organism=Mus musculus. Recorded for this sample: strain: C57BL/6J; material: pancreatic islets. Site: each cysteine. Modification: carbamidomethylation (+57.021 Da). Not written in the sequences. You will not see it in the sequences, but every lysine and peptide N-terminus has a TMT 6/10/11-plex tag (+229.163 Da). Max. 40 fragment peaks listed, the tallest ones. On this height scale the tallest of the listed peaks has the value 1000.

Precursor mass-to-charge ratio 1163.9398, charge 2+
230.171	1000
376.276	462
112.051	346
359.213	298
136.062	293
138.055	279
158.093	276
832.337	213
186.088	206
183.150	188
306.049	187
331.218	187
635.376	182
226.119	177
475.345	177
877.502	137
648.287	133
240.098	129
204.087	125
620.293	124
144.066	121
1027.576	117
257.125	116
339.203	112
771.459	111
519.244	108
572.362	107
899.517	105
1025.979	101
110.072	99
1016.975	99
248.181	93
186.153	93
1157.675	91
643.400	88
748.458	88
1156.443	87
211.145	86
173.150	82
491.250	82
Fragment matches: [(376.276, "y1+ +K"), (475.345, "y2+ +V"), (635.376, "y3+ +C"), (748.458, "y4+ +L"), (877.502, "y5+ +E"), (359.213, "b1+ +E"), (519.244, "b2+ +C"), (648.287, "b3+ +E"), (832.337, "b5-H3PO4+"), (331.218, "a1+"), (491.250, "a2+"), (620.293, "a3+"), (230.171, "intact tag")]
Peptide call: ECES(+79.97)DS(+79.97)S(+79.97)ADELCVK - firm, 99%
Modifications: phosphorylation on S4, phosphorylation on S6 and phosphorylation on S7; Molecular formula: C78[13C]8H144N19[15N]2O43P3S2; Protein: Coiled-coil domain-containing protein R3HCC1L (R3hcc1l, Q8BJM3); Species: Mus musculus; Stretches of unproven order: S4-D9